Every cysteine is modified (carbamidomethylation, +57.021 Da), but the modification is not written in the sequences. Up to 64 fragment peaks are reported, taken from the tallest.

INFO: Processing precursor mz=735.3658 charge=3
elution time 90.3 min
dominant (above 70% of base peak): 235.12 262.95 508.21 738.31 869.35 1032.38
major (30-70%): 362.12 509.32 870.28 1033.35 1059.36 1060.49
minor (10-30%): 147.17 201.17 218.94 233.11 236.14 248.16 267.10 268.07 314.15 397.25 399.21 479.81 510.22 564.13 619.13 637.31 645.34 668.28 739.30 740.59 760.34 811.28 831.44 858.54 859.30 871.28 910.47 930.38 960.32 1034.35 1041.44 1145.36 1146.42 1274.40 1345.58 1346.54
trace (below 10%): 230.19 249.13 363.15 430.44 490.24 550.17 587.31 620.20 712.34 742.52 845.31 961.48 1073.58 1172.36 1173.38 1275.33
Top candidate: VYVVDSPVAELYMTEPYTK 99%
Modified residues: none; Calculated monoisotopic mass: 2203.0759 Da; Bond coverage: 13 of 18; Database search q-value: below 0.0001; Source protein: Electron transfer flavoprotein FAD-binding domain protein (etfA, D6GPW9); Protein positions: 56-74; Organism: Filifactor alocis; Measured neutral mass: 2203.076 Da
Peak assignments: 869.35 = y7, 1032.38 = y8, 508.21 = y4, 262.95 = b2, 738.31 = y6, 235.12 = a2, 1033.35 = y8 iso1, 1059.36 = b10, 870.28 = y7 iso1, 1060.49 = b10 iso1, 509.32 = y4 iso1, 362.12 = b3, 739.30 = y6 iso1, 637.31 = y5, 930.38 = b9, 1145.36 = y9, 147.17 = y1, 760.34 = b7, 645.34 = b6-18, 1346.54 = y11 iso1, 1345.58 = y11, 1274.40 = y10, 248.16 = y2, 668.28 = b12^2, 1041.44 = b10-18, 1275.33 = y10 iso1, 363.15 = b3 iso1

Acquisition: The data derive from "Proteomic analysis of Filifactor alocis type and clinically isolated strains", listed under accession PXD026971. Sample from Filifactor alocis. Conditions of this sample: material: cells; medium: fastidious anaerobe agar; time: 3 days; extract: tryptic digest (PreOmics iST). The protein sample was treated with trypsin for digestion. The peptide ions were fragmented by HCD; the mass spectrometer was Orbitrap Fusion. Fragments were measured at unit resolution, so match them within 0.5 m/z.